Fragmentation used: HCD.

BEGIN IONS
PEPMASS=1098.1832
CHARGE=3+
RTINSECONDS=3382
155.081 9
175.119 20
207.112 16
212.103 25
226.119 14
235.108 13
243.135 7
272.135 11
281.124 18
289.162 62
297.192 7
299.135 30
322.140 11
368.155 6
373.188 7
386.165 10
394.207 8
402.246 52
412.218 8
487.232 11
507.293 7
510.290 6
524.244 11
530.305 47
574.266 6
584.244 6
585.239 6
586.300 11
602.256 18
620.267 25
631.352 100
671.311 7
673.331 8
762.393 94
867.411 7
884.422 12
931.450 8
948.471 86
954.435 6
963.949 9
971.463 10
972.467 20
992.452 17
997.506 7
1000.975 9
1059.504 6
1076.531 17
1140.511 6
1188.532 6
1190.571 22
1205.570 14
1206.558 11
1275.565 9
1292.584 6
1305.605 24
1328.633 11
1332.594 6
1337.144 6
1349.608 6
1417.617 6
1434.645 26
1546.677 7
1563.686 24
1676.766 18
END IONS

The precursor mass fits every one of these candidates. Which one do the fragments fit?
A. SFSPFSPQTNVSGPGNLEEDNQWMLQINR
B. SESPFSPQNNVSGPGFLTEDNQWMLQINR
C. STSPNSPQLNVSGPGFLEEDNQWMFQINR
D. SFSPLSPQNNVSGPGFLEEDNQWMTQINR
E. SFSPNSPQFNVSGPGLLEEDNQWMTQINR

E. Matches among the b and y ions: 6 for A, 4 for B, 6 for C, 15 for D and 22 for E.

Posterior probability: 0.99
Assignments: y1 (175.12) | y2 (289.16) | y3 (402.25) | y4 (530.31) | y5 (631.35) | y6 (762.39) | y7 (948.47) | y8 (1076.53) | y9 (1190.57) | y10 (1305.61) | y11 (1434.65) | y12 (1563.69) | y13 (1676.77) | y16++ (972.47) | y17++ (1000.98) | y23++ (1337.14) | b2 (235.11) | b3 (322.14) | b6 (620.27) | b9 (992.45) | b12 (1292.58) | b13 (1349.61) | y2-NH3 (272.14) | y6-NH3++ (373.19) | y7-NH3 (931.45) | y8-NH3 (1059.50) | y11-NH3 (1417.62) | y16-NH3++ (963.95) | y23-NH3++ (1328.63) | b6-H2O (602.26) | b11-NH3 (1188.53) | b12-NH3 (1275.57) | b13-NH3 (1332.59) | a2 (207.11) | internal GP (155.08) | internal PN (212.10) | internal PQ (226.12) | internal LE (243.14) | internal SPN-H2O (281.12) | internal SPN (299.14) | internal SPNS (386.17) | internal PQFN (487.23) | internal PGLLE (510.29) | internal PNSPQ (524.24) | internal PQFNV (586.30) | internal PNSPQF (671.31) | internal PQFNVS (673.33)